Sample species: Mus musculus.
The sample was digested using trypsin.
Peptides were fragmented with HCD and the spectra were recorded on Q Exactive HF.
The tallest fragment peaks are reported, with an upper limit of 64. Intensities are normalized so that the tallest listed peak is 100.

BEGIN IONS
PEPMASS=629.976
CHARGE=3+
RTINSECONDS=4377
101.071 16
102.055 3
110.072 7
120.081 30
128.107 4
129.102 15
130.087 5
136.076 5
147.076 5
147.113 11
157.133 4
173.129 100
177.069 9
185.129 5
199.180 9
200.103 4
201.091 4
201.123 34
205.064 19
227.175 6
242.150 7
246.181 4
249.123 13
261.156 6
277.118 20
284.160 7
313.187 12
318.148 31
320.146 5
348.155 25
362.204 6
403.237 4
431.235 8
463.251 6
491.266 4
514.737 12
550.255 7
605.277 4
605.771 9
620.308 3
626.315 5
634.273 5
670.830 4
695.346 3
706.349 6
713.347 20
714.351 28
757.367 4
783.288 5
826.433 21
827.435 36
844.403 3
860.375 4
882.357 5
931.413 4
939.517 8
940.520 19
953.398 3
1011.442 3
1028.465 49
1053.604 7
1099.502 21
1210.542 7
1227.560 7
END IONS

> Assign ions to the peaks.
147.11 = y(1); 246.18 = y(2); 491.27 = y(4); 620.31 = y(5); 757.37 = y(6); 860.38 = y(7); 931.41 = y(8); 1028.47 = y(9); 514.74 = y(9)^2; 1099.50 = y(10); 550.26 = y(10)^2; 1227.56 = y(11); 670.83 = y(12)^2; 706.35 = y(13)^2; 844.40 = y(15)^2; 201.12 = b(2); 129.10 = y(1)-H2O; 130.09 = y(1)-NH3; 1011.44 = y(9)-NH3; 1210.54 = y(11)-NH3; 605.28 = y(11)-H2O^2; 605.77 = y(11)-NH3^2; 173.13 = a(2); 157.13 = internal AL-CO; 185.13 = internal AL; 200.10 = internal QA; 242.15 = internal LQ; 249.12 = internal FE-CO; 277.12 = internal FE; 313.19 = internal ALQ; 348.16 = internal FEA; 101.07 = Q immonium; 102.06 = E immonium; 110.07 = H immonium; 120.08 = F immonium

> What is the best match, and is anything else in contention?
{"TVFEALQAPACHENMVK": 0.99}
Probable second peptide in the scan: TCLLISYTTNK (2+), giving 205.06 = b(2); 261.16 = y(2); 318.15 = b(3); 362.20 = y(3); 431.24 = b(4); 463.25 = y(4); 626.32 = y(5); 713.35 = y(6); 826.43 = y(7); 939.52 = y(8)